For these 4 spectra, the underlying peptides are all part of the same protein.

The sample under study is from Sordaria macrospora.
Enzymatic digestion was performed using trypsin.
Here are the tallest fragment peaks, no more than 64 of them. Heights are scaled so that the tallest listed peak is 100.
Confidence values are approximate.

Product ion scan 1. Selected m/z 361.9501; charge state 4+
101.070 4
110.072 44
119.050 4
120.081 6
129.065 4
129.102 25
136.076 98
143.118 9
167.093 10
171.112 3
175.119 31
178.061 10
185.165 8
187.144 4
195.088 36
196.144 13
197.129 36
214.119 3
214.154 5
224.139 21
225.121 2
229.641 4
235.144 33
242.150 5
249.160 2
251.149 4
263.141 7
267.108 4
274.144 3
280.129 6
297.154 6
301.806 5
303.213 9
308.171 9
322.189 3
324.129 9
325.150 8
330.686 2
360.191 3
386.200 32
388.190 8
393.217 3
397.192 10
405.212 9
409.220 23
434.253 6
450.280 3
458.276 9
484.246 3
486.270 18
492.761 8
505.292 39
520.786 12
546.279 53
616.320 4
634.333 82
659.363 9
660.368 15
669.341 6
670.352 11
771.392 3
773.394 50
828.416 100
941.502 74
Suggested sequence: QLYVLGHEAMKR, 99%
Identified fragments: 175.119 (y1), 303.213 (y2), 434.253 (y3), 505.292 (y4), 634.333 (y5), 771.392 (y6), 386.200 (y6^2+), 828.416 (y7), 941.502 (y8), 520.786 (y9^2+), 242.150 (b2), 405.212 (b3), 616.320 (y5-H2O), 224.139 (b2-H2O), 225.121 (b2-NH3), 388.190 (b3-NH3), 486.270 (b4-H2O), 101.070 (a1), 214.154 (a2), 143.118 (int LG-CO), 167.093 (int GH-CO), 171.112 (int LG), 195.088 (int GH), 235.144 (int YV-CO), 263.141 (int YV), 267.108 (int HE), 308.171 (int LGH), 324.129 (int GHE), 110.072 (H immonium), 136.076 (Y immonium)

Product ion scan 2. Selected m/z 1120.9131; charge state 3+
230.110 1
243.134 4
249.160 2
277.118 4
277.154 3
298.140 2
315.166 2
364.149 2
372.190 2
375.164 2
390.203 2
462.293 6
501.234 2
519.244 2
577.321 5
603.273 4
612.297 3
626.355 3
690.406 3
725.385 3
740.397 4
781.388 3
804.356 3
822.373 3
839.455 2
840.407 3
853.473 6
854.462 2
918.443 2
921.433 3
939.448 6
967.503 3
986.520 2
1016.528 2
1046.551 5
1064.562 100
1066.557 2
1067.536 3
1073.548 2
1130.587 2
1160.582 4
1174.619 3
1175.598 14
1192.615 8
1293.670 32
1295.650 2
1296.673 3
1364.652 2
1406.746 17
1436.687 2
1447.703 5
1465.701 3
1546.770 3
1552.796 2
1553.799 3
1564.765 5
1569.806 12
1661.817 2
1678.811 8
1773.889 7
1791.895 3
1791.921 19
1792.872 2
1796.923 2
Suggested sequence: ELFESSFVKPAETVNLYLTQPNYLDTTLK, 99%
Identified fragments: 462.293 (y4), 577.321 (y5), 690.406 (y6), 853.473 (y7), 967.503 (y8), 1064.562 (y9), 1192.615 (y10), 1293.670 (y11), 1406.746 (y12), 1569.806 (y13), 1796.923 (y15), 243.134 (b2), 390.203 (b3), 519.244 (b4), 939.448 (b8), 1067.536 (b9), 1364.652 (b12), 1465.701 (b13), 1564.765 (b14), 1678.811 (b15), 1791.921 (b16), 1046.551 (y9-H2O), 1174.619 (y10-H2O), 1175.598 (y10-NH3), 1552.796 (y13-NH3), 372.190 (b3-H2O), 501.234 (b4-H2O), 822.373 (b7-H2O), 921.433 (b8-H2O), 1447.703 (b13-H2O), 1546.770 (b14-H2O), 1661.817 (b15-NH3), 1773.889 (b16-H2O), 249.160 (int LY-CO), 277.118 (int FE), 277.154 (int LY), 298.140 (int PAE), 315.166 (int TVN), 364.149 (int FES), 375.164 (int PNY), 603.273 (int PNYLD), 612.297 (int PAETVN), 1553.799 (y13-NH3 iso1)

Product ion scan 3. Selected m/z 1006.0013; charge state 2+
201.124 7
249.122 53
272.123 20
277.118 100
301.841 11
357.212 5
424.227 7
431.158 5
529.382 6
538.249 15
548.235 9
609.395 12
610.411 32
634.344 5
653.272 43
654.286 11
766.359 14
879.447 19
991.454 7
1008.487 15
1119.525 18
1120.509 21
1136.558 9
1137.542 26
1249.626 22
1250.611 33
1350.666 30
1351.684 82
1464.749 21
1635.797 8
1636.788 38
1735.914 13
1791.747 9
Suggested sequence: FEVGDITLQELIDDFEK, 99%
Identified fragments: 538.249 (y4), 653.272 (y5), 766.359 (y6), 879.447 (y7), 1008.487 (y8), 1136.558 (y9), 1249.626 (y10), 1350.666 (y11), 1635.797 (y14), 277.118 (b2), 548.235 (b5), 991.454 (y8-NH3), 1119.525 (y9-NH3), 249.122 (a2), 272.123 (int VGD)

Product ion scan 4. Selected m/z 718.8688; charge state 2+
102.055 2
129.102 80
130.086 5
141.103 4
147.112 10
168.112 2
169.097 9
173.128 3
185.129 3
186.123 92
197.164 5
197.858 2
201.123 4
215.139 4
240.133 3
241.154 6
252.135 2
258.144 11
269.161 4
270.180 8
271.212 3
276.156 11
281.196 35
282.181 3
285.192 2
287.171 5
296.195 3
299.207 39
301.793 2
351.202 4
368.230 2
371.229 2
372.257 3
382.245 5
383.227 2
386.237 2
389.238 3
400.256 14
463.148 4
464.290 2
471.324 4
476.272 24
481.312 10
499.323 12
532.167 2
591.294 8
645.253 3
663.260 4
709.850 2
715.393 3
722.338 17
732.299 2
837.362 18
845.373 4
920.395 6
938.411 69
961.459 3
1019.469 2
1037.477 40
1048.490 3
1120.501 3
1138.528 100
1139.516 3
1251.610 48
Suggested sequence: GKITVTDMDSIEK, 99%
Identified fragments: 147.112 (y1), 276.156 (y2), 389.238 (y3), 476.272 (y4), 591.294 (y5), 722.338 (y6), 837.362 (y7), 938.411 (y8), 1037.477 (y9), 1138.528 (y10), 1251.610 (y11), 186.123 (b2), 299.207 (b3), 400.256 (b4), 499.323 (b5), 715.393 (b7), 961.459 (b9), 1048.490 (b10), 129.102 (y1-H2O), 130.086 (y1-NH3), 258.144 (y2-H2O), 371.229 (y3-H2O), 920.395 (y8-H2O), 1019.469 (y9-H2O), 168.112 (b2-H2O), 169.097 (b2-NH3), 281.196 (b3-H2O), 282.181 (b3-NH3), 382.245 (b4-H2O), 383.227 (b4-NH3), 481.312 (b5-H2O), 271.212 (a3), 372.257 (a4), 471.324 (a5), 173.128 (int TV-CO), 201.123 (int TV), 215.139 (int IT), 463.148 (int TDMD), 102.055 (E immonium)

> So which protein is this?
Ubiquitin-activating enzyme E1 1 (SMACR_01774, A0A8S9A3E3).

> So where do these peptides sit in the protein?
QLYVLGHEAMKR (36-47), GKITVTDMDSIEK (473-485), ELFESSFVKPAETVNLYLTQPNYLDTTLK (627-655), FEVGDITLQELIDDFEK (943-959).

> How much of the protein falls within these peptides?
They account for 71 of the protein's 1035 residues (7%).